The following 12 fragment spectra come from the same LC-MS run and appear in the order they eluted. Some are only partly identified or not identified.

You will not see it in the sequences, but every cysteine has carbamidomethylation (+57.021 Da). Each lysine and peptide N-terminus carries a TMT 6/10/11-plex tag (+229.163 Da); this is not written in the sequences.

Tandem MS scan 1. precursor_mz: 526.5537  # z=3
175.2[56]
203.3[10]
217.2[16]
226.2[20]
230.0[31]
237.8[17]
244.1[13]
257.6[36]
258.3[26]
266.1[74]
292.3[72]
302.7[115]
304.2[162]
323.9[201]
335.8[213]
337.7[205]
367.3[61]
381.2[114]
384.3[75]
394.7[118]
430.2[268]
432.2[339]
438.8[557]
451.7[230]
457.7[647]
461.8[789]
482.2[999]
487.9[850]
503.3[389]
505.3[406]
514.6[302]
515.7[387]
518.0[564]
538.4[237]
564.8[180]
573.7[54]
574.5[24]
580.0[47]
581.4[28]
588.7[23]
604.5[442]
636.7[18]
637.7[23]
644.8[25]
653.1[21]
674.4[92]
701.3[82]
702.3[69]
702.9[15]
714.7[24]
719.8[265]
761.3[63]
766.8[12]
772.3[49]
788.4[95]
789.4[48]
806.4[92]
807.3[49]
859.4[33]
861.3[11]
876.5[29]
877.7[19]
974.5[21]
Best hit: S[Phospho]QSCSDTAQER
Conf.: 0.60
Runners-up: SQS[Phospho]CSDTAQER (prob. 0.40)
The doubt is over which residue is modified.
Protein: E3 ubiquitin-protein ligase RNF169 (RNF169, Q8NCN4); Protein's organism: Homo sapiens
What each peak is for the first candidate: 175.2 y1, 304.2 y2, 432.2 y3, 503.3 y4, 604.5 y5, 302.7 y5 2+, 806.4 y7, 772.3 b4, 859.4 b5, 430.2 b5 2+, 974.5 b6, 487.9 b6 2+, 538.4 b7 2+, 637.7 b9 2+, 701.3 y6-H2O, 788.4 y7-H2O, 674.4 b4-H3PO4, 337.7 b4-H3PO4 2+, 761.3 b5-H3PO4, 381.2 b5-H3PO4 2+, 876.5 b6-H3PO4, 438.8 b6-H3PO4 2+, 564.8 b8-H2O 2+, 789.4 y7-H2O isotope, 807.3 y7 isotope, 877.7 b6-H3PO4 isotope

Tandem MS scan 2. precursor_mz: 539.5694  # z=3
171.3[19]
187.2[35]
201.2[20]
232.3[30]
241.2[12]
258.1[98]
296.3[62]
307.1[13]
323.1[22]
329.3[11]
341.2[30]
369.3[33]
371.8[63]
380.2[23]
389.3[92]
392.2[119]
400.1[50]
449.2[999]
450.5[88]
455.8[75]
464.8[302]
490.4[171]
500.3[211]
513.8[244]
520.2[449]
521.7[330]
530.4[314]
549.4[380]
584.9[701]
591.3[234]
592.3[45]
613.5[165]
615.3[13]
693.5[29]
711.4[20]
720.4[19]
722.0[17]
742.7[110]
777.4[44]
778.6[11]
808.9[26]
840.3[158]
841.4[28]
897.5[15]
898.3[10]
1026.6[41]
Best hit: GSGS[Phospho]LEGEAAGCGR
Conf.: 0.60
Runners-up: GS[Phospho]GSLEGEAAGCGR (prob. 0.35)
The doubt is over which residue is modified.
Protein: Rho GTPase-activating protein 30 (ARHGAP30, Q7Z6I6); Protein's organism: Homo sapiens
What each peak is for the first candidate: 232.3 y2, 392.2 y3, 449.2 y4, 520.2 y5, 591.3 y6, 296.3 y6 2+, 720.4 y7, 777.4 y8, 389.3 y8 2+, 711.4 b5, 840.3 b6, 897.5 b7, 1026.6 b8, 513.8 b8 2+, 549.4 b9 2+, 584.9 b10 2+, 380.2 y8-H2O 2+, 371.8 b6-H3PO4 2+, 464.8 b8-H3PO4 2+, 500.3 b9-H3PO4 2+ or b4-H3PO4, 592.3 y6 isotope, 841.4 b6 isotope, 898.3 b7 isotope

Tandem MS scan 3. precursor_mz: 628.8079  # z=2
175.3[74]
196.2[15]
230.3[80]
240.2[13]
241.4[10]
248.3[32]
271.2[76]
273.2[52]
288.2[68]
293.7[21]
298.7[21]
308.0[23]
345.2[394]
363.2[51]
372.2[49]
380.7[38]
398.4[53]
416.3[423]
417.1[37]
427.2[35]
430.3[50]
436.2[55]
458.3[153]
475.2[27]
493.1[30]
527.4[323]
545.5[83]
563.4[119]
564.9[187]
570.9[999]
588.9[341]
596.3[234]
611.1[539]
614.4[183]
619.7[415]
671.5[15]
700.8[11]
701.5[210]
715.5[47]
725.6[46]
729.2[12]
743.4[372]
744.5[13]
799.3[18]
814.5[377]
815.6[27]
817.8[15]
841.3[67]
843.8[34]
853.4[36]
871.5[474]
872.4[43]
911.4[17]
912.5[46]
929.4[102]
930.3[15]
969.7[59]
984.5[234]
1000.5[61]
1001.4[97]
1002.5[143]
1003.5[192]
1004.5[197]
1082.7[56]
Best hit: DLS[Phospho]SEQIR
Conf.: 0.70
Runners-up: DLSS[Phospho]EQIR (prob. 0.30)
The doubt is over which residue is modified.
Protein: Centrosomal protein of 128 kDa (CEP128, Q6ZU80); Protein's organism: Homo sapiens
What each peak is for the first candidate: 175.3 y1, 288.2 y2, 416.3 y3, 545.5 y4, 273.2 y4 2+, 912.5 y7, 345.2 b1, 458.3 b2, 841.3 b5, 1082.7 b7, 271.2 y2-NH3, 398.4 y3-H2O, 701.5 y6-H3PO4, 814.5 y7-H3PO4, 527.4 b3-H3PO4, 614.4 b4-H3PO4, 743.4 b5-H3PO4, 871.5 b6-H3PO4, 984.5 b7-H3PO4, 430.3 a2, 619.7 precursor-H2O 2+, 417.1 y3 isotope, 744.5 b5-H3PO4 isotope, 815.6 y7-H3PO4 isotope, 872.4 b6-H3PO4 isotope

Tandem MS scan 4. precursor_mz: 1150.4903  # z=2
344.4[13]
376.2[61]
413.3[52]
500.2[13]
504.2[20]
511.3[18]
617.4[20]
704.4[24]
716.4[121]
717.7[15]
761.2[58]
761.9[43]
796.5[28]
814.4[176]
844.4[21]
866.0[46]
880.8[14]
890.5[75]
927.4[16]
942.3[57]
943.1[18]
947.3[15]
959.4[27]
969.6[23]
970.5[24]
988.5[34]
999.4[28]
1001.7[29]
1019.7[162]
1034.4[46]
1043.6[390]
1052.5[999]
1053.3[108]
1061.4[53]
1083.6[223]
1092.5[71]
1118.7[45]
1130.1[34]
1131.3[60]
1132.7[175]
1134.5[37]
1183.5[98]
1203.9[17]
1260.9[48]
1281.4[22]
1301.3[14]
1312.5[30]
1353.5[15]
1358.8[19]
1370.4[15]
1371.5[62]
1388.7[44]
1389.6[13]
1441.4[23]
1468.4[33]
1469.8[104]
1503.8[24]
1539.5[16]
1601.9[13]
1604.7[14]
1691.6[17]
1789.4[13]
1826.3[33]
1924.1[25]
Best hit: NS[Phospho]STDQGS[Phospho]DEEGSLQK
Conf.: 0.95
Runners-up: NSS[Phospho]TDQGS[Phospho]DEEGSLQK (prob. 0.05)
The doubt is over which residue is modified.
Protein: General transcription factor 3C polypeptide 1 (GTF3C1, Q12789); Protein's organism: Homo sapiens
What each peak is for the first candidate: 376.2 y1, 617.4 y3, 704.4 y4, 890.5 y6, 1019.7 y7, 1134.5 y8, 511.3 b2, 814.4 b5, 942.3 b6, 999.4 b7, 1281.4 b9, 1539.5 b11, 1001.7 y7-H2O, 1260.9 y10-H3PO4, 1388.7 y11-H3PO4, 1469.8 y11-NH3, 1503.8 y12-H3PO4, 1604.7 y13-H3PO4, 413.3 b2-H3PO4, 500.2 b3-H3PO4, 716.4 b5-H3PO4, 796.5 b5-H2O, 844.4 b6-H3PO4, 1183.5 b9-H3PO4, 1312.5 b10-H3PO4, 1441.4 b11-H3PO4, 943.1 b6 isotope, 1389.6 y11-H3PO4 isotope

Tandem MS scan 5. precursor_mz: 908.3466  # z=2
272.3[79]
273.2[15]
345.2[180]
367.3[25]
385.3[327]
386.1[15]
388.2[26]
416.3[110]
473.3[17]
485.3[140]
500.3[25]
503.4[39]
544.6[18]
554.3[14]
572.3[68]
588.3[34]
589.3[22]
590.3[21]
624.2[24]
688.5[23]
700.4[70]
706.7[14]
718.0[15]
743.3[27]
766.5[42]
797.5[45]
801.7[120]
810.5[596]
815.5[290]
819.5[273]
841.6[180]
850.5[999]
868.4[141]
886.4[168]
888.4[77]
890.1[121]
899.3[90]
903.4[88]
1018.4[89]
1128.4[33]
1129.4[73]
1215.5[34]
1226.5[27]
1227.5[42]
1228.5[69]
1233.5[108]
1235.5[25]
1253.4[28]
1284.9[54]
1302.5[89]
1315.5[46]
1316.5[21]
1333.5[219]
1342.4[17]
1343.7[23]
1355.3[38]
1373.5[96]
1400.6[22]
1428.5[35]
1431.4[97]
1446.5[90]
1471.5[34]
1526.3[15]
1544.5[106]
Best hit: DAS[Phospho]SQDCY[Phospho]DIPR
Conf.: 0.55
Runners-up: DASS[Phospho]QDCY[Phospho]DIPR (prob. 0.45)
The doubt is over which residue is modified.
Protein: GRB2-associated-binding protein 1 (GAB1, Q13480); Protein's organism: Homo sapiens
What each peak is for the first candidate: 272.3 y2, 385.3 y3, 500.3 y4, 743.3 y5, 903.4 y6, 1018.4 y7, 1233.5 y9, 1400.6 y10, 1471.5 y11, 345.2 b1, 416.3 b2, 1316.5 b8, 1431.4 b9, 1544.5 b10, 367.3 y3-H2O, 886.4 y6-NH3, 1128.4 y8-H2O, 1129.4 y8-NH3, 1215.5 y9-H2O, 1302.5 y10-H3PO4, 1373.5 y11-H3PO4, 485.3 b3-H3PO4, 572.3 b4-H3PO4, 700.4 b5-H3PO4, 815.5 b6-H3PO4, 1333.5 b9-H3PO4, 1446.5 b10-H3PO4, 388.2 a2, 899.3 precursor-H2O 2+

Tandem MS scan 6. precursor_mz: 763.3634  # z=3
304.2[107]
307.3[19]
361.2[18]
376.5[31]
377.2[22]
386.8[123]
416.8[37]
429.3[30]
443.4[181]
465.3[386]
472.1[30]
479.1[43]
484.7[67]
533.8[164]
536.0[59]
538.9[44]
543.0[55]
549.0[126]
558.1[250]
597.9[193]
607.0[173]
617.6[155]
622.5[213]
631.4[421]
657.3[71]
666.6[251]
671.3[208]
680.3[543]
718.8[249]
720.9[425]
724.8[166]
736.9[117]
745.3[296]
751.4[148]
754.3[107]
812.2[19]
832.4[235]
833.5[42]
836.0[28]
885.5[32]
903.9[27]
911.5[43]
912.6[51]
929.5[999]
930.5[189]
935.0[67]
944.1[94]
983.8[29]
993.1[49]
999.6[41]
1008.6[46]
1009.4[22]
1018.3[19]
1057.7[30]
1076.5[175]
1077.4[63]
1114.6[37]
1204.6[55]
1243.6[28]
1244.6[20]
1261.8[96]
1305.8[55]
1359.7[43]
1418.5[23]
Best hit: ERTSS[Phospho]LTQFPPSQSEER
Conf.: 0.55
Runners-up: ERTS[Phospho]SLTQFPPSQSEER (prob. 0.35); ERT[Phospho]SSLTQFPPSQSEER (prob. 0.10)
The doubt is over which residue is modified.
Protein: Ran-binding protein 3 (RANBP3, Q9H6Z4); Protein's organism: Homo sapiens
What each peak is for the first candidate: 304.2 y2, 832.4 y7, 416.8 y7 2+, 929.5 y8, 465.3 y8 2+, 1076.5 y9, 538.9 y9 2+, 1204.6 y10, 1305.8 y11, 543.0 b7 2+, 607.0 b8 2+, 1359.7 b9, 680.3 b9 2+, 993.1 b15 2+, 1057.7 b16 2+, 911.5 y8-H2O, 386.8 b5-H3PO4 2+, 885.5 b6-H3PO4, 443.4 b6-H3PO4 2+, 1114.6 b8-H3PO4, 558.1 b8-H3PO4 2+, 597.9 b8-H2O 2+, 1261.8 b9-H3PO4, 631.4 b9-H3PO4 2+, 671.3 b9-H2O 2+, 836.0 b13-H3PO4 2+, 944.1 b15-H3PO4 2+, 1008.6 b16-H3PO4 2+, 833.5 y7 isotope, 930.5 y8 isotope, 1077.4 y9 isotope

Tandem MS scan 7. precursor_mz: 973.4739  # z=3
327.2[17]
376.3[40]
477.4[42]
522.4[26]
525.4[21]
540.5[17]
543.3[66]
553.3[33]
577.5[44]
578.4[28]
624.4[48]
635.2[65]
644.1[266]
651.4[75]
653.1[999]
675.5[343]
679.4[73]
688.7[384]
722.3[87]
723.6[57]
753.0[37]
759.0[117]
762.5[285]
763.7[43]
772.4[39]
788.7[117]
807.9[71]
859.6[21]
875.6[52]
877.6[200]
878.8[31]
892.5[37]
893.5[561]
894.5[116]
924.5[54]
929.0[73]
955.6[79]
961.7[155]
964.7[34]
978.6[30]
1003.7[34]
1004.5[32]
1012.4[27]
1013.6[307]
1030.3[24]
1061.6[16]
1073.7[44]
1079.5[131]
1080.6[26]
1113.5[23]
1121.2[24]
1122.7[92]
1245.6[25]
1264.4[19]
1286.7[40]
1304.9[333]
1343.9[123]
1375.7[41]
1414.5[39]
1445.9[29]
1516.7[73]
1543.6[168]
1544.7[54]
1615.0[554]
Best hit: SLFTSQPS[Phospho]GEAEAPQTTDSPTTK
Conf.: 0.95
Protein: Inactive tyrosine-protein kinase PEAK1 (PEAK1, Q9H792); Protein's organism: Homo sapiens
What each peak is: 376.3 y1, 477.4 y2, 675.5 y4, 762.5 y5, 877.6 y6, 978.6 y7, 1079.5 y8, 1304.9 y10, 653.1 y10 2+, 1375.7 y11, 688.7 y11 2+, 753.0 y12 2+, 788.7 y13 2+, 1013.6 y17 2+, 1121.2 y19 2+, 577.5 b3, 893.5 b6, 1343.9 b10, 1414.5 b11, 1543.6 b12, 772.4 b12 2+, 1615.0 b13, 859.6 y6-H2O, 1286.7 y10-H2O, 964.7 y17-H3PO4 2+, 875.6 b6-H2O, 1445.9 b12-H3PO4, 723.6 b12-H3PO4 2+, 1516.7 b13-H3PO4, 759.0 b13-H3PO4 2+, 1030.3 b18-H3PO4 2+, 1073.7 b19-H3PO4 2+, 1113.5 b19-H2O 2+, 961.7 y7-NH3 or b16-H2O 2+, 1122.7 b19 2+ or y20-H3PO4 2+, 763.7 y5 isotope, 894.5 b6 isotope, 1080.6 y8 isotope, 1544.7 b12 isotope

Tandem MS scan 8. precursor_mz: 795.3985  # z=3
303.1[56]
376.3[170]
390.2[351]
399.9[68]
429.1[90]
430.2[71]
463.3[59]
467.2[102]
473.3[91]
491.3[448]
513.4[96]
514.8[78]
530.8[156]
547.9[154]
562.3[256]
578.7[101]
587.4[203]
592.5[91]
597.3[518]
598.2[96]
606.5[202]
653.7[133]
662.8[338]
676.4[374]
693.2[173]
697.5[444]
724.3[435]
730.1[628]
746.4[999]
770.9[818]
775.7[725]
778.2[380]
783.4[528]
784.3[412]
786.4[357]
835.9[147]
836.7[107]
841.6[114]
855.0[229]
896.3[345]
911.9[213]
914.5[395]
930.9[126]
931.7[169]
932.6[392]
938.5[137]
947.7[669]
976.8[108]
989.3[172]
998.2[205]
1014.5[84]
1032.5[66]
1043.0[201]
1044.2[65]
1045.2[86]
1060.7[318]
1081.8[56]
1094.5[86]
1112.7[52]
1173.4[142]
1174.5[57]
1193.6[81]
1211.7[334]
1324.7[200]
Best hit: LS[Phospho]PGSYPTVIQQQNATSQR
Conf.: 0.60
Runners-up: LSPGSY[Phospho]PTVIQQQNATSQR (prob. 0.25); LSPGS[Phospho]YPTVIQQQNATSQR (prob. 0.15)
The doubt is over which residue is modified.
Protein: Nuclear factor of activated T-cells, cytoplasmic 2 (NFATC2, Q13469); Protein's organism: Homo sapiens
What each peak is for the first candidate: 303.1 y2, 390.2 y3, 491.3 y4, 562.3 y5, 676.4 y6, 932.6 y8, 530.8 y9 2+, 587.4 y10 2+, 376.3 b5 2+, 914.5 b6, 1112.7 b8, 1211.7 b9, 606.5 b9 2+, 1324.7 b10, 662.8 b10 2+, 855.0 b13 2+, 911.9 b14 2+, 947.7 b15 2+, 998.2 b16 2+, 473.3 y4-H2O, 1014.5 b8-H3PO4, 1094.5 b8-H2O, 1193.6 b9-H2O, 597.3 b9-H2O 2+, 989.3 b16-H2O 2+, 1032.5 b17-H2O 2+

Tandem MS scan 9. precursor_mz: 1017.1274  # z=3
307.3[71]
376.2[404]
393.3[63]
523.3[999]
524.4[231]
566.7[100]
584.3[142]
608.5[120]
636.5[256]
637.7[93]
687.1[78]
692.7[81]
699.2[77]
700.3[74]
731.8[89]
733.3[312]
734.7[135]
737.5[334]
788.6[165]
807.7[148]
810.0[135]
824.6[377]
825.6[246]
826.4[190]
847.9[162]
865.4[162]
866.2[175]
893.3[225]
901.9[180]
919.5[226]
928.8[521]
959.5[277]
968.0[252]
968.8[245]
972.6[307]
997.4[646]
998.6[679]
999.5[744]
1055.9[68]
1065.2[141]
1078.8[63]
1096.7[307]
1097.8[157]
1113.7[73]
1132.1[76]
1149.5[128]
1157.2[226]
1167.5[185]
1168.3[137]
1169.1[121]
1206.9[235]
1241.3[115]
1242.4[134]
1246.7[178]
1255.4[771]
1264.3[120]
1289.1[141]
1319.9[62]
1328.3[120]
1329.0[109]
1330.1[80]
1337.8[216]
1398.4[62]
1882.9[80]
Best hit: YSQGDDDGSSSS[Phospho]GGSSVAGSQSTLFK
Conf.: 0.25
Runners-up: YSQGDDDGSSSSGGS[Phospho]SVAGSQSTLFK (prob. 0.15); YSQGDDDGSSS[Phospho]SGGSSVAGSQSTLFK (prob. 0.15); YSQGDDDGSSSSGGSS[Phospho]VAGSQSTLFK (prob. 0.10)
The doubt is over which residue is modified.
What each peak is for the first candidate: 376.2 y1, 523.3 y2, 636.5 y3, 737.5 y4, 824.6 y5, 1096.7 y8, 1167.5 y9, 584.3 y9 2+, 393.3 b1, 608.5 b3, 1241.3 b10, 1882.9 b17, 1113.7 b21 2+, 1157.2 b22 2+, 1264.3 b24 2+, 1337.8 b25 2+, 1149.5 y9-H2O, 699.2 b12-H3PO4 2+, 893.3 b17-H3PO4 2+, 928.8 b18-H3PO4 2+, 1255.4 b24-H2O 2+, 1329.0 y25 2+ or b25-H2O 2+, 524.4 y2 isotope, 637.7 y3 isotope, 825.6 y5 isotope, 1097.8 y8 isotope, 1168.3 y9 isotope

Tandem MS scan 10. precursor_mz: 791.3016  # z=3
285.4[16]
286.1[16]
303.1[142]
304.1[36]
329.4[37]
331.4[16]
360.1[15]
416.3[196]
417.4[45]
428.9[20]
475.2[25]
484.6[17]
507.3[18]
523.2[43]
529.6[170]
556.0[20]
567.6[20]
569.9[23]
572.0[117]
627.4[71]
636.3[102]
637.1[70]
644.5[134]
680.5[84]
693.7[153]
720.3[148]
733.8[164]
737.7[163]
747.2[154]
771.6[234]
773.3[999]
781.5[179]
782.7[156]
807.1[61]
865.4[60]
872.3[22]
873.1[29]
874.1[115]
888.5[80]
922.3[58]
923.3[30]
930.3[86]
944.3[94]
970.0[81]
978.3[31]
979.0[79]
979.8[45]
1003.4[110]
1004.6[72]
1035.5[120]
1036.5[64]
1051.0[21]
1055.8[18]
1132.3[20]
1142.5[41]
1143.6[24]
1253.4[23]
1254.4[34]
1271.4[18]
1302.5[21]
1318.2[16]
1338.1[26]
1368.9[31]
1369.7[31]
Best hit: TSS[Phospho]DDES[Phospho]EEDEDDLLQR
Conf.: 0.40
Runners-up: TS[Phospho]SDDES[Phospho]EEDEDDLLQR (prob. 0.40); TS[Phospho]S[Phospho]DDESEEDEDDLLQR (prob. 0.10); T[Phospho]SSDDES[Phospho]EEDEDDLLQR (prob. 0.05)
The doubt is over which residue is modified.
Protein: U3 small nucleolar RNA-associated protein 18 homolog (UTP18, Q9Y5J1); Protein's organism: Homo sapiens
What each peak is for the first candidate: 303.1 y2, 416.3 y3, 529.6 y4, 644.5 y5, 888.5 y7, 1003.4 y8, 944.3 b6, 922.3 b13 2+, 979.0 b14 2+, 1035.5 b15 2+, 627.4 y5-NH3, 1142.5 b8-H3PO4, 572.0 b8-H3PO4 2+, 1271.4 b9-H3PO4, 636.3 b9-H3PO4 2+, 693.7 b10-H3PO4 2+, 733.8 b10-H2O 2+, 930.3 b14-H3PO4 2+, 970.0 b14-H2O 2+, 417.4 y3 isotope, 1143.6 b8-H3PO4 isotope

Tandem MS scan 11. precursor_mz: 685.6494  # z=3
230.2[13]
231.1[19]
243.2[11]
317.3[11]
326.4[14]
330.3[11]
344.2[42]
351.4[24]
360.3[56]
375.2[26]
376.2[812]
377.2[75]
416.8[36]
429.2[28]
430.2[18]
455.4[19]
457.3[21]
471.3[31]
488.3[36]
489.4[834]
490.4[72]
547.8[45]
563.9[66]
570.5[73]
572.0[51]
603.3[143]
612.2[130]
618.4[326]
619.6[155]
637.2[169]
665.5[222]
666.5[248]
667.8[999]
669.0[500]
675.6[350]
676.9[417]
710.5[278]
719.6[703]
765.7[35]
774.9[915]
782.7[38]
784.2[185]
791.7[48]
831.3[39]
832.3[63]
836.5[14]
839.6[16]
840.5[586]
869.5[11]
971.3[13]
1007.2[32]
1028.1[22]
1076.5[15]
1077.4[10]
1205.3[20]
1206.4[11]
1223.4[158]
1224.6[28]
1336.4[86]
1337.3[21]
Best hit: SGSS[Phospho]S[Phospho]PDSEITELK
Conf.: 0.55
Runners-up: SGS[Phospho]SS[Phospho]PDSEITELK (prob. 0.30); S[Phospho]GSSS[Phospho]PDSEITELK (prob. 0.05)
The doubt is over which residue is modified.
Protein: CTP synthase 1 (CTPS1, P17812); Protein's organism: Homo sapiens
What each peak is for the first candidate: 376.2 y1, 489.4 y2, 618.4 y3, 360.3 y4 2+, 416.8 y5 2+, 1007.2 b7, 547.8 b8 2+, 1223.4 b9, 612.2 b9 2+, 1336.4 b10, 784.2 b12 2+, 840.5 b13 2+, 471.3 y2-H2O, 665.5 y10-H3PO4 2+, 603.3 b9-H2O 2+, 710.5 b11-H2O 2+, 774.9 b12-H2O 2+, 831.3 b13-H2O 2+, 719.6 b11 2+ or y4, 377.2 y1 isotope, 490.4 y2 isotope, 619.6 y3 isotope, 1337.3 b10 isotope

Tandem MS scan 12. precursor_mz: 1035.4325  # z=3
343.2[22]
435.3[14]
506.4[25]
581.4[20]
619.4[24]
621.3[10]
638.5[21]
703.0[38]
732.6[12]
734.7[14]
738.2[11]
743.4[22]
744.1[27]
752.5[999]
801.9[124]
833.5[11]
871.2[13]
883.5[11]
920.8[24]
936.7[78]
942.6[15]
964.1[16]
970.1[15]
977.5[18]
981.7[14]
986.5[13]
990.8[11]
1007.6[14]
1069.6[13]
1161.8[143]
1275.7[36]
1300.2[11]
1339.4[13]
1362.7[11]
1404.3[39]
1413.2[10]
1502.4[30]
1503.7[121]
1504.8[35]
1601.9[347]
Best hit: S[Phospho]DSTNS[Phospho]EDNYVPMNPGSSTLLAMER
Conf.: 0.25
Runners-up: S[Phospho]DS[Phospho]TNSEDNYVPMNPGSSTLLAMER (prob. 0.25); SDS[Phospho]TNS[Phospho]EDNYVPMNPGSSTLLAMER (prob. 0.25); S[Phospho]DST[Phospho]NSEDNYVPMNPGSSTLLAMER (prob. 0.10)
The doubt is over which residue is modified.
Protein: GRB2-associated-binding protein 2 (GAB2, Q9UQC2); Protein's organism: Homo sapiens
What each peak is for the first candidate: 506.4 y4, 619.4 y5, 920.8 y8, 1161.8 y11, 1275.7 y12, 638.5 y12 2+, 752.5 y14 2+, 1502.4 b10, 1601.9 b11, 883.5 b6-H3PO4, 703.0 b10-H3PO4 2+, 1503.7 b11-H3PO4 or y14

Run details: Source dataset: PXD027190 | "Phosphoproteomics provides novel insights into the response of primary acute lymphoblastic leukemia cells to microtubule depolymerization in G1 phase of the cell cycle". The sample under study is from Homo sapiens. The study asks which protein expression and phosphorylation changes follow microtubule depolymerization by vincristine in G1-phase primary acute lymphoblastic leukemia cells. Elutriated G1 cells were treated with vehicle or vincristine for 12 h, with or without palbociclib pretreatment to block death induction, in biological triplicate and measured by TMT-multiplexed phosphoproteomics and total proteomics. Recorded for this sample: strain: ALL-5 primary acute lymphoblastic leukemia cells; material: cells (G1 phase, elutriated); health: acute lymphoblastic leukemia; medium: Iscove's Modified Dulbecco's Medium with supplements; extract: phosphopeptide enriched (TiO2 and Fe-NTA). Protein digestion was performed with trypsin. Data acquired on Orbitrap Fusion Lumos. Fragments were measured at unit resolution, so match them within 0.5 m/z.